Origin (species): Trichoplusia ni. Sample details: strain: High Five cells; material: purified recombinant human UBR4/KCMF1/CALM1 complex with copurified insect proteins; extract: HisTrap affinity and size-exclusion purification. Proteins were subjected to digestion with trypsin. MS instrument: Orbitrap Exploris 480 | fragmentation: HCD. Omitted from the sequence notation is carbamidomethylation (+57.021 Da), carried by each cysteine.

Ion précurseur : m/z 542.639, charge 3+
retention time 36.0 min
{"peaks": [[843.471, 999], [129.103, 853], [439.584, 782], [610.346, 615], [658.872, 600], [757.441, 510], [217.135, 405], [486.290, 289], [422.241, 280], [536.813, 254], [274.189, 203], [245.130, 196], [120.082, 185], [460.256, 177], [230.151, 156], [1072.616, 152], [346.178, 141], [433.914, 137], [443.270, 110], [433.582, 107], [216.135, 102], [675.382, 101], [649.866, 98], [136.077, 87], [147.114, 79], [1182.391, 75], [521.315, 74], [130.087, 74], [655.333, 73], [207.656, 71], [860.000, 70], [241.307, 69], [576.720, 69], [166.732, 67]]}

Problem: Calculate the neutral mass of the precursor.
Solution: 1624.895 Da, found by subtracting 1.00728 from the m/z and multiplying the difference by 3.

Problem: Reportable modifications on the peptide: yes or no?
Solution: The answer is yes: cyclisation to pyroglutamate on the N-terminus.

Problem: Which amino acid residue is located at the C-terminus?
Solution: The residue is arginine (R).

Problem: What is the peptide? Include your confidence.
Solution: (pyro)-QVVPFTKPASKGEVR [confident]

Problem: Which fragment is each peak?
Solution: F immonium 120.082, SK internal 216.135, PF-28 internal 217.135, TK internal 230.151, PF internal 245.130, y2 274.189, PFT internal 346.178, y8(2+) 422.241, y12(3+) 439.584, VVPF internal 443.270, y4 460.256, y9(2+) 486.290, y10(2+) 536.813, y11(2+) 610.346, y12-18(2+) 649.866, y12(2+) 658.872, y6 675.382, y8 843.471, y10 1072.616